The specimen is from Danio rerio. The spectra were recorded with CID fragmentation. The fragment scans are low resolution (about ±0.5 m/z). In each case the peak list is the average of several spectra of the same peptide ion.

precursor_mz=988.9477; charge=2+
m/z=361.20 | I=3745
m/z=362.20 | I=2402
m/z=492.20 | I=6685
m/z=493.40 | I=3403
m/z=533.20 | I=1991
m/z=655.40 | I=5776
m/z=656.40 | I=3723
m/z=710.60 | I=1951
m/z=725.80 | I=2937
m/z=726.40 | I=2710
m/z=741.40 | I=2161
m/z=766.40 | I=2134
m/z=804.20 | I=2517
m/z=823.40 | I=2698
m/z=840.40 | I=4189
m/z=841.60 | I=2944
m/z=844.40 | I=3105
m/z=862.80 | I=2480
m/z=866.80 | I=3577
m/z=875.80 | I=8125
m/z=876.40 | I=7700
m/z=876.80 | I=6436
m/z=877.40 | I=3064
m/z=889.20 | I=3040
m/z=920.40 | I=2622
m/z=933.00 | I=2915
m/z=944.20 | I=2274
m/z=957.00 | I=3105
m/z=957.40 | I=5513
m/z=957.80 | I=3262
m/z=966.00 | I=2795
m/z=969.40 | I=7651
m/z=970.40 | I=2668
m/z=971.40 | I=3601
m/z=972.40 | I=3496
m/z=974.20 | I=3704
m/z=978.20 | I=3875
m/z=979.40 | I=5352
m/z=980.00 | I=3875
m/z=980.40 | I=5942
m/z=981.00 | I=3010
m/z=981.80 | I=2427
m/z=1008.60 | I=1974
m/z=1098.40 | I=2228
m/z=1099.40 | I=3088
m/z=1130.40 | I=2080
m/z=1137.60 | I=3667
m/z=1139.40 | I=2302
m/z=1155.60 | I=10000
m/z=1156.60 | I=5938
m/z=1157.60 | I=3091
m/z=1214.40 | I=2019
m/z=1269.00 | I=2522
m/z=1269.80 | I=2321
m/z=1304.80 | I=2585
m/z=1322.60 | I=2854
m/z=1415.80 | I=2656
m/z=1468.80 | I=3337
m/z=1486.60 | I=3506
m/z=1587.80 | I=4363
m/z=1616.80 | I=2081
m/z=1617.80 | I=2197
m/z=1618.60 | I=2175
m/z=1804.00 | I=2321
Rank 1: ILYGDM(ox)LGEENAYMWR 99%
Formula: C88H129N21O27S2
Theoretical neutral mass: 1975.8808 Da
Backbone bonds with an ion: 11 of 15
Annotation: 361.20 y2, 492.20 y3, 655.40 y4, 726.40 y5, 840.40 y6, 969.40 y7, 1098.40 y8, 1155.60 y9, 1415.80 y11, 1587.80 y13, 875.80 y14^2+, 1008.60 b9, 1137.60 b10, 1322.60 b12, 1616.80 b14, 823.40 y6-NH3, 1304.80 b12-H2O, 980.40 p-H2O^2+, 970.40 y7 13C, 1156.60 y9 13C, 1617.80 b14 13C